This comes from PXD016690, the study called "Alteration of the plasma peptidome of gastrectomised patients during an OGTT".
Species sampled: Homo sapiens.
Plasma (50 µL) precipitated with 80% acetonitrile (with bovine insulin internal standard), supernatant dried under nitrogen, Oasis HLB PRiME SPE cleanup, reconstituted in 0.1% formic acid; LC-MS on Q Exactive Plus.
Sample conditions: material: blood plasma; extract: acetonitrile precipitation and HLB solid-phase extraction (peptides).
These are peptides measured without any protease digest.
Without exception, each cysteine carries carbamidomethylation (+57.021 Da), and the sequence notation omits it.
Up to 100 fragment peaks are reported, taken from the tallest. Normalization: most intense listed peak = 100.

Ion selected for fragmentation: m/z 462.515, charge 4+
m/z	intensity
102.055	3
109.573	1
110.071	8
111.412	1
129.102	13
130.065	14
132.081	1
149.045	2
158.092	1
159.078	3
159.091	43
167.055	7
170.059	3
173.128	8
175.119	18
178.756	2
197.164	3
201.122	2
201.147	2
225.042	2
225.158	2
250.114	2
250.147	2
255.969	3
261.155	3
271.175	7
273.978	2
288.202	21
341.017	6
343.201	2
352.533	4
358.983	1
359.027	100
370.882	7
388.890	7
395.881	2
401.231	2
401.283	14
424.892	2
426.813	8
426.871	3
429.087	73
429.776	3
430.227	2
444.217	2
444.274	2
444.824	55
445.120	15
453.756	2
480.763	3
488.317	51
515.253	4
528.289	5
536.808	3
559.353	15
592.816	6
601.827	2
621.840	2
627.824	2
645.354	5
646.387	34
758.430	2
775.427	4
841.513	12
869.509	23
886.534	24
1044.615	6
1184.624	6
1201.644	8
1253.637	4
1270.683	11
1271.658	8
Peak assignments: 102.055 (imm(E)) | 110.071 (imm(H)) | 158.092 (y1-NH3) | 159.078 (int(SA)) | 159.091 (imm(W)) | 173.128 (int(SL-CO)) | 175.119 (y1) | 201.122 (int(SL)) | 201.147 (y3^2+) | 225.158 (b2-NH3) | 271.175 (y2-NH3) | 288.202 (y2) | 401.231 (b9^3+) | 401.283 (y3) | 430.227 (b10^3+) | 488.317 (y4) | 528.289 (b8-NH3^2+) | 536.808 (b8^2+) | 559.353 (y5) | 592.816 (b9-NH3^2+) | 646.387 (y6) | 775.427 (y7) | 869.509 (b7-NH3) | 886.534 (b7) | 1184.624 (b9-NH3) | 1201.644 (b9) | 1270.683 (b10-H2O) | 1271.658 (b10-NH3)
Best hit: KITHRIHWESASLLR
Chance of being right: 99%
Modifications: none
Elemental formula: C83H135N27O21
Calculated mass: 1846.0326 Da
Explained intensity: 46%
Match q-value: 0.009
Protein's organism: Homo sapiens
Stretches of unproven order: K1-H7